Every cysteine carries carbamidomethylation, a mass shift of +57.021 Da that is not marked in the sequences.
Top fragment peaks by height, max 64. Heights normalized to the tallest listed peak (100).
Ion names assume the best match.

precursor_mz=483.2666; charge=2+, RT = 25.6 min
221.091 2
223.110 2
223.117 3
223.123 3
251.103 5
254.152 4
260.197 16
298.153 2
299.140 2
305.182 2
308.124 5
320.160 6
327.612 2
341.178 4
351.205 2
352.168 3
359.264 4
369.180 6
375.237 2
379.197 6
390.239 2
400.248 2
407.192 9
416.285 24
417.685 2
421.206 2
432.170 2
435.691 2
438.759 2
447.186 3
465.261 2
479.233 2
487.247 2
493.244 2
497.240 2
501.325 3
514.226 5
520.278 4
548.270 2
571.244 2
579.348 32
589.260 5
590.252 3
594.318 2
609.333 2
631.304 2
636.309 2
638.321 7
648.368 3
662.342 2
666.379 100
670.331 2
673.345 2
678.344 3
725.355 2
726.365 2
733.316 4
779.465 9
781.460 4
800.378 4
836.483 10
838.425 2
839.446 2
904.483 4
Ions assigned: 260.197 [y2], 359.264 [y3], 416.285 [y4], 579.348 [y5], 666.379 [y6], 779.465 [y7], 390.239 [y7++], 836.483 [y8], 648.368 [y6-H2O], 369.180 [b4-H2O], 589.260 [b6-H2O], 221.091 [int. YG], 251.103 [int. SY], 308.124 [int. SYG], 320.160 [int. YGV], 407.192 [int. SYGV], 421.206 [int. GISY]
Possible sequences:
* EGISYGVIK | secure, 99%
PTMs: none | Chemical formula: C44H72N10O14 | Theoretical neutral mass: 964.5229 Da | Error: -4.4 ppm | Matched intensity: 66% | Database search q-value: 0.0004 | Order not shown by the fragments: I8-K9

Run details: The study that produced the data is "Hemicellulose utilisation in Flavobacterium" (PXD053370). Sample: Flavobacterium sp. F52. Sample conditions: material: whole cells; medium: minimal A medium with glucose. The protein sample was treated with trypsin for digestion. MS instrument: Orbitrap Fusion.